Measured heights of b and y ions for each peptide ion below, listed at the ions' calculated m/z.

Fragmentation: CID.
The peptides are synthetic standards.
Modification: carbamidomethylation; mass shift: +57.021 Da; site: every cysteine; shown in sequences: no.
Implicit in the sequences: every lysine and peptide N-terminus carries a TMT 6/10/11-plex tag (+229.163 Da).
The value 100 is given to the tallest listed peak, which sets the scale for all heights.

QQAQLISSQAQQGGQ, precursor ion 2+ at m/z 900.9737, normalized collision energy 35
358.23|2 [b1] 389.18|8 [y4] 486.29|5 [b2] 517.24|7 [y5] 557.32|7 [b3] 588.27|15 [y6] 685.38|22 [b4] 716.33|9 [y7]
798.47|51 [b5] 803.36|18 [y8] 890.40|39 [y9] 911.55|100 [b6] 998.58|28 [b7] 1003.48|18 [y10] 1085.62|11 [b8] 1116.56|10 [y11]
1213.67|21 [b9] 1244.62|4 [y12] 1284.71|18 [b10] 1315.66|2 [y13] 1412.77|16 [b11] 1443.72|2 [y14] 1540.83|4 [b12]

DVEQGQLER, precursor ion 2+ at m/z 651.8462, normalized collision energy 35
273.16|11 [y4^2] 304.16|4 [y2] 345.20|64 [b1] 365.70|2 [y6^2] 417.25|8 [y3] 444.27|32 [b2] 545.30|15 [y4] 573.31|100 [b3]
602.33|24 [y5] 701.37|44 [b4] 730.38|72 [y6] 758.39|19 [b5] 859.43|37 [y7] 886.45|69 [b6] 958.50|72 [y8] 999.53|36 [b7]
1128.57|70 [b8]

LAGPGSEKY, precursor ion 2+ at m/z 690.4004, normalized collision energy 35
343.25|60 [b1] 414.29|55 [b2] 455.25|4 [y6^2] 471.31|41 [b3] 483.76|1 [y7^2] 519.28|1 [y8^2] 539.34|44 [y2] 568.37|2 [b4]
599.86|49 [b8^2] 625.39|8 [b5] 668.38|12 [y3] 712.42|7 [b6] 755.41|11 [y4] 812.44|11 [y5] 841.46|30 [b7] 909.49|64 [y6]
966.51|86 [y7] 1037.55|100 [y8]

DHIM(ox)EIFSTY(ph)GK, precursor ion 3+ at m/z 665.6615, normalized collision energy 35
338.67|1 [y3^2] 345.20|4 [b1] 371.69|7 [b4^2] 376.28|13 [y1] 389.19|19 [y4^2] 432.71|25 [y5^2] 433.30|44 [y2] 436.21|50 [b5^2]
482.26|4 [b2] 492.75|100 [b6^2] 506.24|20 [y6^2] 562.78|5 [y7^2] 566.29|65 [b7^2] 595.34|8 [b3] 609.80|20 [b8^2] 627.30|5 [y8^2]
676.33|31 [y3] 700.82|1 [y9^2] 742.38|3 [b4] 757.36|2 [y10^2] 777.37|21 [y4] 781.84|18 [b10^2] 810.35|5 [b11^2] 825.89|3 [y11^2]
864.41|45 [y5] 871.42|5 [b5] 984.50|22 [b6] 1011.47|19 [y6] 1131.57|21 [b7] 1218.60|3 [b8]

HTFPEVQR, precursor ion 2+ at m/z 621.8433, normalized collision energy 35
175.12|3 [y1] 303.18|3 [y2] 367.23|45 [b1] 402.25|71 [y3] 421.22|12 [b5^2] 468.28|27 [b2] 470.76|10 [b6^2] 531.29|3 [y4]
534.79|10 [b7^2] 615.35|20 [b3] 628.34|32 [y5] 712.40|3 [b4] 775.41|44 [y6] 841.44|73 [b5] 876.46|100 [y7] 940.51|22 [b6]
1068.57|31 [b7]